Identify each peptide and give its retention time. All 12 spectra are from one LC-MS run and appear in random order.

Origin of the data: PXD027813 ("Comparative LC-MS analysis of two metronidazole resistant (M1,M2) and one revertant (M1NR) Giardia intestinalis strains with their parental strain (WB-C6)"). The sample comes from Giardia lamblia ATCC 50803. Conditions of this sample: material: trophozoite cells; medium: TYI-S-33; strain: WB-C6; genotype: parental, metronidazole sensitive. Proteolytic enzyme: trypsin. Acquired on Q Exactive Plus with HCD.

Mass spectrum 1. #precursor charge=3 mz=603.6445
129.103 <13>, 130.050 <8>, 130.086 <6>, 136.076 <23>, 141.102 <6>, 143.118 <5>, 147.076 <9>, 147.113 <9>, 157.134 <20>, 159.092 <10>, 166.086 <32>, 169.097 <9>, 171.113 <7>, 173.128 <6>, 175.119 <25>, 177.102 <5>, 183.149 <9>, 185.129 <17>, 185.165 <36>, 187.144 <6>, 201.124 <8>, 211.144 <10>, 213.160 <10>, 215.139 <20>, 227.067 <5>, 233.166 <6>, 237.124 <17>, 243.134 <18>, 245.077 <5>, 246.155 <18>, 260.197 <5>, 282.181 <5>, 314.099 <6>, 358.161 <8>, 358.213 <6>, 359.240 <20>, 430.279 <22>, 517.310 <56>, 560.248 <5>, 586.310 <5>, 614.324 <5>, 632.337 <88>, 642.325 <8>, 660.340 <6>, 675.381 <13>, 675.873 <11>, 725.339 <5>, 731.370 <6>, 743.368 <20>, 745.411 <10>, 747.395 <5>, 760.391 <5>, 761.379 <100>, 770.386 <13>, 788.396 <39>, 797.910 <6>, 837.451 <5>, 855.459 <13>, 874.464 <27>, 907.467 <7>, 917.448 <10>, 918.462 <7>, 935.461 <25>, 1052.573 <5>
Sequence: APIFSGSAGFLEDSALAR
Confidence: confident, 99%
Fragment annotation: 175.119 [y1], 246.155 [y2], 359.240 [y3], 430.279 [y4], 517.310 [y5], 632.337 [y6], 761.379 [y7], 874.464 [y8], 169.097 [b2], 282.181 [b3], 660.340 [b7], 731.370 [b8], 788.396 [b9], 935.461 [b10], 614.324 [y6-H2O], 743.368 [y7-H2O], 642.325 [b7-H2O], 770.386 [b9-H2O], 917.448 [b10-H2O], 141.102 [a2], 907.467 [a10], 157.134 [internal AL-CO], 183.149 [internal PI-CO], 185.129 [internal AL], 211.144 [internal PI], 215.139 [internal LE-CO], 227.067 [internal ED-H2O], 243.134 [internal LE], 245.077 [internal ED], 358.161 [internal LED], 358.213 [internal PIF]
Retention time: 91.5 min

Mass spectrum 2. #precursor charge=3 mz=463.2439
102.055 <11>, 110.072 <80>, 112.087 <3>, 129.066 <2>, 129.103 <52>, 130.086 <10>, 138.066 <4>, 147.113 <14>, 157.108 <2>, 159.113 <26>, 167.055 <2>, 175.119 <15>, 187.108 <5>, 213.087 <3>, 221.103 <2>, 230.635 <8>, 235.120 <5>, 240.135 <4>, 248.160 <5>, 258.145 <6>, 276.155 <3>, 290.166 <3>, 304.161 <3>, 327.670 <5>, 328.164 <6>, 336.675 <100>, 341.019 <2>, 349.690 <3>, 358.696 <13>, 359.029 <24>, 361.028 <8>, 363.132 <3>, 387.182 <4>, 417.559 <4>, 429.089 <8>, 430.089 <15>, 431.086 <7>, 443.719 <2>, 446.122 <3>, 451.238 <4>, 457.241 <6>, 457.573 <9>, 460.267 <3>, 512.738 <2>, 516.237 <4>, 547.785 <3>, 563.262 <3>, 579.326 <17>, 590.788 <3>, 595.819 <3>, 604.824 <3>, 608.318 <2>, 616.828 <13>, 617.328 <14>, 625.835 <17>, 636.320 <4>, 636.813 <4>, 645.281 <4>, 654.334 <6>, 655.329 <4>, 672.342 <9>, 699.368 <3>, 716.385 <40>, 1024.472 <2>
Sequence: HPLRPDPDRER
Confidence: confident, 99%
Fragment annotation: 175.119 [y1], 304.161 [y2], 460.267 [y3], 230.635 [y3 2+], 672.342 [y5], 336.675 [y5 2+], 625.835 [y10 2+], 417.559 [y10 3+], 235.120 [b2], 716.385 [b6], 358.696 [b6 2+], 157.108 [y1-H2O], 654.334 [y5-H2O], 327.670 [y5-H2O 2+], 328.164 [y5-NH3 2+], 616.828 [y10-H2O 2+], 349.690 [b6-H2O 2+], 457.241 [parent-H2O 3+], 457.573 [parent-NH3 3+], 213.087 [internal PD], 579.326 [internal PLRPD], 102.055 [Imm-E], 110.072 [Imm-H], 112.087 [Imm-R-NH3], 617.328 [y10-H2O 2+ M+1]
Retention time: 11.3 min

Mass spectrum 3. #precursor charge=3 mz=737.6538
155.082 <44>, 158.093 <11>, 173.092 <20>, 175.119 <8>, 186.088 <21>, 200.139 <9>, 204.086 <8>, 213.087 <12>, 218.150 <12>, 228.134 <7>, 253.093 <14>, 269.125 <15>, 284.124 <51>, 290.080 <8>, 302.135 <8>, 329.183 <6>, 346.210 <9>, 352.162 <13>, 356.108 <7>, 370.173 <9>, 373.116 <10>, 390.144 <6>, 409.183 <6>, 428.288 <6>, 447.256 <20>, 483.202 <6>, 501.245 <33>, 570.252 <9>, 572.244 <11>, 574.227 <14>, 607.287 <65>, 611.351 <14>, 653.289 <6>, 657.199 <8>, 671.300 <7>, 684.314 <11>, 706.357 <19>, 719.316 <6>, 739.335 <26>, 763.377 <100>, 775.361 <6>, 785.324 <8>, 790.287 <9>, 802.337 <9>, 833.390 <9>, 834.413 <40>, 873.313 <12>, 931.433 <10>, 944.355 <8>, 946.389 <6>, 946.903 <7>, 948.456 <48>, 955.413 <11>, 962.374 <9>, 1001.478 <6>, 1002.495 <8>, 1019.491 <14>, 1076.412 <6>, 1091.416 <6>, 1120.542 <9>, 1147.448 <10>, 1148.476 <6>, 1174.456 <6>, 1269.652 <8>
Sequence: ATEPGNTMC(cam)ETANAGVC(cam)TQAK
Confidence: confident, 99%
Fragment annotation: 218.150 [y2], 346.210 [y3], 447.256 [y4], 607.287 [y5], 706.357 [y6], 763.377 [y7], 834.413 [y8], 948.456 [y9], 1019.491 [y10], 1120.542 [y11], 955.413 [y18 2+], 173.092 [b2], 302.135 [b3], 570.252 [b6], 671.300 [b7], 802.337 [b8], 962.374 [b9], 1091.416 [b10], 200.139 [y2-H2O], 329.183 [y3-NH3], 931.433 [y9-NH3], 1001.478 [y10-H2O], 501.245 [y10-H2O 2+], 946.903 [y18-NH3 2+], 155.082 [b2-H2O], 284.124 [b3-H2O], 653.289 [b7-H2O], 944.355 [b9-H2O], 1174.456 [b11-H2O], 158.093 [internal AN-CO], 186.088 [internal AN], 228.134 [internal AGV], 269.125 [internal PGN], 290.080 [internal C(cam)E], 370.173 [internal PGNT], 390.144 [internal C(cam)TQ]
Retention time: 44.2 min

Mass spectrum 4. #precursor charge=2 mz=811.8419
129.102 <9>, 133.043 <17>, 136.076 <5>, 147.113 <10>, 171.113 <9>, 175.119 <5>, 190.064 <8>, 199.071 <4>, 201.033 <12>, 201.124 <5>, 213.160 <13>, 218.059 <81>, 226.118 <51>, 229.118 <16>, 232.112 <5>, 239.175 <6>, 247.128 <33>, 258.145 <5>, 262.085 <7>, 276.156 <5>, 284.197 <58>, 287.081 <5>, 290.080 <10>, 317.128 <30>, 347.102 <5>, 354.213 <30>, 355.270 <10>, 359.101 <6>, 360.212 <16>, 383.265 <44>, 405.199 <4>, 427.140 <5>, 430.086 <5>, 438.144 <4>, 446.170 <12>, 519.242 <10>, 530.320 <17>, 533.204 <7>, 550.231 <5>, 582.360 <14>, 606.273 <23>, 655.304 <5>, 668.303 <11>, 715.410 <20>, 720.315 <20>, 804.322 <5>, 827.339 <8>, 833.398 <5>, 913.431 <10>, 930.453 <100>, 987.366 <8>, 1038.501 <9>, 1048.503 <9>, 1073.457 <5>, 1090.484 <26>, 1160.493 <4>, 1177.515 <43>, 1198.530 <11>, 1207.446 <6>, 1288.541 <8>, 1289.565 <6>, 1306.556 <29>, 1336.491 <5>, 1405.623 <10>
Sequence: GC(cam)VESC(cam)PLNSNEEK
Confidence: confident, 99%
Fragment annotation: 147.113 [y1], 276.156 [y2], 405.199 [y3], 519.242 [y4], 606.273 [y5], 720.315 [y6], 833.398 [y7], 930.453 [y8], 1090.484 [y9], 1177.515 [y10], 1306.556 [y11], 1405.623 [y12], 218.059 [b2], 317.128 [b3], 446.170 [b4], 533.204 [b5], 129.102 [y1-H2O], 258.145 [y2-H2O], 913.431 [y8-NH3], 1073.457 [y9-NH3], 1160.493 [y10-NH3], 1288.541 [y11-H2O], 190.064 [a2], 201.124 [internal VE-CO], 229.118 [internal VE], 655.304 [internal PLNSNE], 133.043 [Imm-C(cam)]
Retention time: 30.9 min

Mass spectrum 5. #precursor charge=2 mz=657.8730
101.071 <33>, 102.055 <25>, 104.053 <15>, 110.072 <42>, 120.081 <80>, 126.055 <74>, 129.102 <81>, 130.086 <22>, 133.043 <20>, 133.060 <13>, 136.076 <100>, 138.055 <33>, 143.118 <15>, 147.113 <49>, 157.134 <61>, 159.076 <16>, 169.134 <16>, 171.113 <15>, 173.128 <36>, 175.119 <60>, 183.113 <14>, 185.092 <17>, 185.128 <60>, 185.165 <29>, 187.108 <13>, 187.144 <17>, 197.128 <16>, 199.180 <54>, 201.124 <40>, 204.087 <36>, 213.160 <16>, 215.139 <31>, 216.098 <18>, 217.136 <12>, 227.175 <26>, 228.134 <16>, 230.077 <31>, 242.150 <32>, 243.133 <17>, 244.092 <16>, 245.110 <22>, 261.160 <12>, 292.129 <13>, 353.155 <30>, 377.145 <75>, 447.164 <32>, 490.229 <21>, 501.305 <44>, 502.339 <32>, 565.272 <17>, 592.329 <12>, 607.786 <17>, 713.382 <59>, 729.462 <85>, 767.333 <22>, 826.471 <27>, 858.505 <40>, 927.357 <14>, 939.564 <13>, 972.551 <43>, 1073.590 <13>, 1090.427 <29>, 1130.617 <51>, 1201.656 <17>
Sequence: IAGTNEAGVTLIR
Confidence: confident, 99%
Fragment annotation: 175.119 [y1], 502.339 [y4], 729.462 [y7], 858.505 [y8], 972.551 [y9], 1073.590 [y10], 1130.617 [y11], 1201.656 [y12], 185.128 [b2], 242.150 [b3], 592.329 [y12-H2O 2+], 157.134 [a2], 228.134 [internal AGV], 102.055 [Imm-E]
Retention time: 54.3 min

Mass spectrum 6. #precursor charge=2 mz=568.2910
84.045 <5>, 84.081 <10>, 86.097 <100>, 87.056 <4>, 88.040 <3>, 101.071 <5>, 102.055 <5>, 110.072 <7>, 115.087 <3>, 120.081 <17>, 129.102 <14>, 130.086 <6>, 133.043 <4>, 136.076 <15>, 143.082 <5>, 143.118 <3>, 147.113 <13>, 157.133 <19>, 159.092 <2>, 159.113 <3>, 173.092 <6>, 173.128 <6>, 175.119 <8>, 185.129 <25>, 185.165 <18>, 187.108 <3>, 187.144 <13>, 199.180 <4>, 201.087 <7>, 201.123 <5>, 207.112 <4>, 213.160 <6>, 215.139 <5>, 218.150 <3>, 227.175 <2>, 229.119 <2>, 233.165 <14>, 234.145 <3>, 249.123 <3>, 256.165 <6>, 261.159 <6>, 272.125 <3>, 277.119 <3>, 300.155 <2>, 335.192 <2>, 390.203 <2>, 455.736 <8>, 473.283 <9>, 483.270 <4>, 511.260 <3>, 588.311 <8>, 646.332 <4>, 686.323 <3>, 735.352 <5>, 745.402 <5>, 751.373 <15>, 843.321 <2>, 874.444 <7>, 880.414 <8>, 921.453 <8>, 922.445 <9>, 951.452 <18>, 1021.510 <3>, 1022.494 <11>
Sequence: IAAEYDAQVR
Confidence: confident, 99%
Fragment annotation: 175.119 [y1], 473.283 [y4], 588.311 [y5], 751.373 [y6], 880.414 [y7], 951.452 [y8], 1022.494 [y9], 185.129 [b2], 256.165 [b3], 157.133 [a2], 115.087 [internal AA-CO], 143.082 [internal AA], 173.092 [internal AE-CO], 201.087 [internal AE], 272.125 [internal AAE], 84.045 [Imm-E-H2O], 86.097 [Imm-L/I], 88.040 [Imm-D], 101.071 [Imm-Q], 102.055 [Imm-E], 136.076 [Imm-Y]
Likely co-fragmented peptide: IFEVYHQAK/2 at m/z 567.80, with 147.113 [y1], 218.150 [y2], 261.159 [b2], 390.203 [b3], 483.270 [y4], 646.332 [y5], 745.402 [y6], 874.444 [y7], 1021.510 [y8]
Retention time: 36.1 min

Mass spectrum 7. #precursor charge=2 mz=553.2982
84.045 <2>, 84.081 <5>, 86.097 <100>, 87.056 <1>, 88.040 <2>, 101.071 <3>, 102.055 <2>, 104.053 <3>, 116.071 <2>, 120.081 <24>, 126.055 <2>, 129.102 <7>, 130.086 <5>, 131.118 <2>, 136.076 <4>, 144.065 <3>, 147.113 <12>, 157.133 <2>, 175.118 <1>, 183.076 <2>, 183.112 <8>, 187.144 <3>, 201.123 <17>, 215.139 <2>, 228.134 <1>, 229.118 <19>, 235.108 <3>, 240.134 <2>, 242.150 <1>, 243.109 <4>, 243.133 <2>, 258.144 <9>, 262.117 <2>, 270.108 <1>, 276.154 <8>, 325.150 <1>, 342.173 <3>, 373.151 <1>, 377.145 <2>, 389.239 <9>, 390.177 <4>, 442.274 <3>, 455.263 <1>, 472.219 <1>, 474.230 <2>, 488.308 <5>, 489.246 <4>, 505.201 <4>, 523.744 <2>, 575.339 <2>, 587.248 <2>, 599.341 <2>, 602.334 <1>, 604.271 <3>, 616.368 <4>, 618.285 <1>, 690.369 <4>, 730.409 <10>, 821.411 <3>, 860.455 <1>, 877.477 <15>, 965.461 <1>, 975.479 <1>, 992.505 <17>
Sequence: IDFNQVIEK
Confidence: confident, 99%
Fragment annotation: 147.113 [y1], 276.154 [y2], 389.239 [y3], 488.308 [y4], 616.368 [y5], 730.409 [y6], 877.477 [y7], 992.505 [y8], 229.118 [b2], 618.285 [b5], 129.102 [y1-H2O], 130.086 [y1-NH3], 258.144 [y2-H2O], 599.341 [y5-NH3], 860.455 [y7-NH3], 975.479 [y8-NH3], 472.219 [b4-H2O], 201.123 [a2], 215.139 [internal IE-CO], 228.134 [internal QV], 243.109 [internal NQ], 243.133 [internal IE], 262.117 [internal FN], 377.145 [internal DFN], 390.177 [internal FNQ], 455.263 [internal NQVI], 489.246 [internal FNQV], 505.201 [internal DFNQ], 84.045 [Imm-E-H2O], 84.081 [Imm-K-NH3], 86.097 [Imm-L/I], 87.056 [Imm-N], 88.040 [Imm-D], 101.071 [Imm-Q], 102.055 [Imm-E], 120.081 [Imm-F]
Retention time: 63.6 min

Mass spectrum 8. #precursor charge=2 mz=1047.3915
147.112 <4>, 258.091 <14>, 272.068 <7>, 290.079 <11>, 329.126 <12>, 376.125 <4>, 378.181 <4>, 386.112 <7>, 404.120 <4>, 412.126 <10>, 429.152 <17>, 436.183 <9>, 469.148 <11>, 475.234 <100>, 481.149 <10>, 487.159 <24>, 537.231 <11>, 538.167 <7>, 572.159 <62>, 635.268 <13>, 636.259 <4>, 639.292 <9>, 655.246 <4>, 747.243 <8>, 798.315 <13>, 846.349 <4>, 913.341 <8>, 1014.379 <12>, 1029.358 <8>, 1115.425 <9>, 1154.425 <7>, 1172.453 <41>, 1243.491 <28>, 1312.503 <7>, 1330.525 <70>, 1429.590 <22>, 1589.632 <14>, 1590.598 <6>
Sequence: EC(cam)NTC(cam)VSAGTTDC(cam)TTC(cam)EK
Confidence: probable, 90%
Fragment annotation: 147.112 [y1], 436.183 [y3], 537.231 [y4], 798.315 [y6], 913.341 [y7], 1014.379 [y8], 1115.425 [y9], 1172.453 [y10], 1243.491 [y11], 1330.525 [y12], 1429.590 [y13], 1589.632 [y14], 290.079 [b2], 404.120 [b3], 1154.425 [y10-H2O], 1312.503 [y12-H2O], 272.068 [b2-H2O], 386.112 [b3-H2O], 487.159 [b4-H2O], 747.243 [b6-NH3], 376.125 [a3]
Retention time: 28.0 min

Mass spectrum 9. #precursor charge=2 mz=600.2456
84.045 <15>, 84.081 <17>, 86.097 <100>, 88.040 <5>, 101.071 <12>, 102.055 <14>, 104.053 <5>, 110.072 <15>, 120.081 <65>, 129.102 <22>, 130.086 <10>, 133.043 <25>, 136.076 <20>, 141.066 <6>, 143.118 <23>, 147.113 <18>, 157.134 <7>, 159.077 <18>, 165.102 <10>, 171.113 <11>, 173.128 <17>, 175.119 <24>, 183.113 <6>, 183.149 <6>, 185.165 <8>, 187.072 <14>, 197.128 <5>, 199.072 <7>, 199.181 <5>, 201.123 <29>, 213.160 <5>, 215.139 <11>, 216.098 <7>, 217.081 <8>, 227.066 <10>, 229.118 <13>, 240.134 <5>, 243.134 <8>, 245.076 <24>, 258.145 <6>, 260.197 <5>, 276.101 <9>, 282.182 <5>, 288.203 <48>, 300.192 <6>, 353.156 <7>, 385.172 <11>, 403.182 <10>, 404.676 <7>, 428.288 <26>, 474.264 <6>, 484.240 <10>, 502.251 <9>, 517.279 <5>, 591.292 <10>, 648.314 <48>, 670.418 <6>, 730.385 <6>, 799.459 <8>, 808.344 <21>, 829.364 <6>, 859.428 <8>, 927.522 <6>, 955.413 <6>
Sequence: EDFC(cam)GGMDIR
Confidence: confident, 99%
Fragment annotation: 175.119 [y1], 288.203 [y2], 591.292 [y5], 648.314 [y6], 808.344 [y7], 404.676 [y7 2+], 955.413 [y8], 245.076 [b2], 227.066 [b2-H2O], 102.055 [a1], 217.081 [a2], 201.123 [internal DI-CO], 229.118 [internal DI], 84.045 [Imm-E-H2O], 86.097 [Imm-L/I], 88.040 [Imm-D], 104.053 [Imm-M], 120.081 [Imm-F], 133.043 [Imm-C(cam)]
Retention time: 56.1 min

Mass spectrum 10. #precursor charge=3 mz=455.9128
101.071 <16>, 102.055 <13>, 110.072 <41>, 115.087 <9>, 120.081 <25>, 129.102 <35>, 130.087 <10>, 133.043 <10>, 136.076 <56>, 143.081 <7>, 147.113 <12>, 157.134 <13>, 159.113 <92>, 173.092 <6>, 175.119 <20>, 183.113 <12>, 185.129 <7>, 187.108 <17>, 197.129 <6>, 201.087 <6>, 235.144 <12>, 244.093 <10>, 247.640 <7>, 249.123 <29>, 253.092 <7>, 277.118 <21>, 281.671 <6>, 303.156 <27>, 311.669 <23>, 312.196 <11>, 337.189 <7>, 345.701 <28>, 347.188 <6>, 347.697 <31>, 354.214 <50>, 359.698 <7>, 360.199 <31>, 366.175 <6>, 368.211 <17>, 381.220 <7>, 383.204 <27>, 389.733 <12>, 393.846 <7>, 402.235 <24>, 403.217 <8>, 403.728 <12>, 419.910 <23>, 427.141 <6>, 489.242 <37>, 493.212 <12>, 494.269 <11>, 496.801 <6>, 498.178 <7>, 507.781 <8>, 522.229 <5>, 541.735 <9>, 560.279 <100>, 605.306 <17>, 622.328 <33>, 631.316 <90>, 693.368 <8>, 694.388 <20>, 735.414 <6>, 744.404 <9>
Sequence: KLHDQIAAENAR
Confidence: confident, 99%
Fragment annotation: 175.119 [y1], 360.199 [y3], 489.242 [y4], 560.279 [y5], 631.316 [y6], 744.404 [y7], 494.269 [b4], 247.640 [b4 2+], 622.328 [b5], 311.669 [b5 2+], 735.414 [b6], 368.211 [b6 2+], 403.728 [b7 2+], 605.306 [b5-NH3], 303.156 [b5-NH3 2+], 359.698 [b6-NH3 2+], 366.175 [internal LHD], 101.071 [Imm-Q], 102.055 [Imm-E], 110.072 [Imm-H]
Retention time: 13.8 min

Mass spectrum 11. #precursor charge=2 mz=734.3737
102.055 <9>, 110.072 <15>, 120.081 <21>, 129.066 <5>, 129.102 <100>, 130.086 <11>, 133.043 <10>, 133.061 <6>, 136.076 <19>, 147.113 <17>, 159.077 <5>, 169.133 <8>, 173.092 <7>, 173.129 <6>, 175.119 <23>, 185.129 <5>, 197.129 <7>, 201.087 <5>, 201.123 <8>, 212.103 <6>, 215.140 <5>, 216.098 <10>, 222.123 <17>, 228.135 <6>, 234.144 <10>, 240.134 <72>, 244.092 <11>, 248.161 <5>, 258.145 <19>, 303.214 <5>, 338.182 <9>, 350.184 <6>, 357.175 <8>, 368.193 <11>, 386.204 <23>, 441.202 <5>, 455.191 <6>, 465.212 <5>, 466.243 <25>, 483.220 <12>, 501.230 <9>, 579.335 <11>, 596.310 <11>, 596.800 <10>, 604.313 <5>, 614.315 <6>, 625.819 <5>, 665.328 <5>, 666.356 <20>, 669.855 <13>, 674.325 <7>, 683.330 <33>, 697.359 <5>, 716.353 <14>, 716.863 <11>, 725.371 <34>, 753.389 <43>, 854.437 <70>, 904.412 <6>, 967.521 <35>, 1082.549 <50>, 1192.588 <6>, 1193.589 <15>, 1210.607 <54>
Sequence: EKQDLTSSIGAYR
Confidence: confident, 99%
Fragment annotation: 175.119 [y1], 338.182 [y2], 466.243 [y4], 666.356 [y6], 753.389 [y7], 854.437 [y8], 967.521 [y9], 1082.549 [y10], 1210.607 [y11], 669.855 [y12 2+], 258.145 [b2], 386.204 [b3], 501.230 [b4], 614.315 [b5], 1192.588 [y11-H2O], 1193.589 [y11-NH3], 596.800 [y11-H2O 2+], 240.134 [b2-H2O], 368.193 [b3-H2O], 483.220 [b4-H2O], 596.310 [b5-H2O], 102.055 [a1], 725.371 [parent-H2O 2+], 129.066 [internal GA], 173.129 [internal SI-CO], 197.129 [internal LT-H2O], 201.123 [internal SI], 215.140 [internal LT], 216.098 [internal QD-CO], 244.092 [internal QD], 357.175 [internal QDL], 136.076 [Imm-Y]
Retention time: 44.9 min

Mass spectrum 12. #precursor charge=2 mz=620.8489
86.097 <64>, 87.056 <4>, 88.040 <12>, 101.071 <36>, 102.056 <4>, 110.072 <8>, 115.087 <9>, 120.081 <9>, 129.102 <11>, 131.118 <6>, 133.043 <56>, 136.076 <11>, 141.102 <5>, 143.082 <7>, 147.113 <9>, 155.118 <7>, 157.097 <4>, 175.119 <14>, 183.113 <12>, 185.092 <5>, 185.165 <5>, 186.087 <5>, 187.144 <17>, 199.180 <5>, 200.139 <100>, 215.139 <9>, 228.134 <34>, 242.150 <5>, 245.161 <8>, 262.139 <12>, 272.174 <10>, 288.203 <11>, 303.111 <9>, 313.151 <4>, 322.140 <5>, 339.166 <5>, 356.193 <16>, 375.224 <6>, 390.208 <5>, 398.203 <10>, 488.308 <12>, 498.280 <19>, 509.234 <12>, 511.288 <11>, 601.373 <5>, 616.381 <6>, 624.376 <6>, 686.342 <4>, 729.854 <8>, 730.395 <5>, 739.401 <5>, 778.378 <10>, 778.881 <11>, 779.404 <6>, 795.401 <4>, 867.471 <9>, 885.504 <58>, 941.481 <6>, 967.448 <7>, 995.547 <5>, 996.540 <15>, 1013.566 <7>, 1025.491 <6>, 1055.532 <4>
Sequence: NIQPSNVLIDK
Confidence: confident, 99%
Fragment annotation: 147.113 [y1], 262.139 [y2], 375.224 [y3], 488.308 [y4], 885.504 [y8], 1013.566 [y9], 228.134 [b2], 356.193 [b3], 129.102 [y1-H2O], 995.547 [y9-H2O], 996.540 [y9-NH3], 498.280 [y9-H2O 2+], 339.166 [b3-NH3], 87.056 [a1], 200.139 [a2], 157.097 [internal PS-CO], 185.092 [internal PS], 242.150 [internal IQ], 313.151 [internal QPS], 398.203 [internal PSNV], 511.288 [internal PSNVL], 624.376 [internal PSNVLI], 86.097 [Imm-L/I], 88.040 [Imm-D], 101.071 [Imm-Q]
Retention time: 52.7 min